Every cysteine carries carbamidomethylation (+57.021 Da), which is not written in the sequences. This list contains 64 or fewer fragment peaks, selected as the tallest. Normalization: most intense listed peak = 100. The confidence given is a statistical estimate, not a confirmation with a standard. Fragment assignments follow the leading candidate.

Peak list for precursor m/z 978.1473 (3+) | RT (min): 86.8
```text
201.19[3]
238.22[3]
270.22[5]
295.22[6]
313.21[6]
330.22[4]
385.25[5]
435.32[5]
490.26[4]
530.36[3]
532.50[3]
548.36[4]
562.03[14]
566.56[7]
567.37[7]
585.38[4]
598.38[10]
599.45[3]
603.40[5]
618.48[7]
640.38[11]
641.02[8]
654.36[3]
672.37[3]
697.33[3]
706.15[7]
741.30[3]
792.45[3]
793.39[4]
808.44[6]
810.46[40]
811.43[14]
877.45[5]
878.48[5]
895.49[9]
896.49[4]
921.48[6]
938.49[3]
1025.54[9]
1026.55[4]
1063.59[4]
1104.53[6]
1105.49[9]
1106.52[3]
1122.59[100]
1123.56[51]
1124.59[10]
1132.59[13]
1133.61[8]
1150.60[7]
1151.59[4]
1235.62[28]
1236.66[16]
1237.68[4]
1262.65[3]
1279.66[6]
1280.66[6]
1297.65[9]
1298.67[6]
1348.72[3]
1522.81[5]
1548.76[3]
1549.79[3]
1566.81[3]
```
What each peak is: 435.32 -> y4; 598.38 -> y5; 810.46 -> y7; 938.49 -> y8; 1025.54 -> y9; 1122.59 -> y10; 562.03 -> y10²⁺; 1235.62 -> y11; 618.48 -> y11²⁺; 1348.72 -> y12; 1522.81 -> y14; 201.19 -> b2; 808.44 -> b7; 895.49 -> b8; 1063.59 -> b10; 1150.60 -> b11; 1297.65 -> b12; 706.15 -> b13²⁺; 792.45 -> y7-H2O; 921.48 -> y8-NH3; 1104.53 -> y10-H2O; 1105.49 -> y10-NH3; 385.25 -> b4-H2O; 548.36 -> b5-H2O; 877.45 -> b8-H2O; 878.48 -> b8-NH3; 1132.59 -> b11-H2O; 1279.66 -> b12-H2O; 1566.81 -> b15-H2O; 599.45 -> y5 iso1; 811.43 -> y7 iso1; 896.49 -> b8 iso1; 1026.55 -> y9 iso1; 1106.52 -> y10-NH3 iso1; 1123.56 -> y10 iso1; 1151.59 -> b11 iso1; 1236.66 -> y11 iso1; 1298.67 -> b12 iso1
Call: VTTTYNQSPASFLSSILPSQPDYNSSK
P(correct): 0.99
Mods: none | Formula: C129H198N32O46 | Mass error: +2.1 ppm | Matched intensity: 77% | Bond coverage: 15 of 26 | Source protein: Myotilin (MYOT, Q9UBF9) | Protein positions: 85-111 | Organism: Homo sapiens | Observed mass: 2931.420 Da | Order not shown by the fragments: V1-T2, T3-Q7, P9-A10, P21-D22, N24-K27

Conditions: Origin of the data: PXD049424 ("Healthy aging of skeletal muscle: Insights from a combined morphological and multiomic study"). Material from Homo sapiens was analysed. Experimental condition: material: skeletal muscle biopsy; clinical group: healthy (no neuromuscular disorder); extract: whole tissue protein lysate, tryptic digest. Enzyme used for proteolysis: trypsin. Acquisition details: instrument Orbitrap Fusion Lumos, fragmentation HCD. Fragment m/z values are accurate only to about 0.5.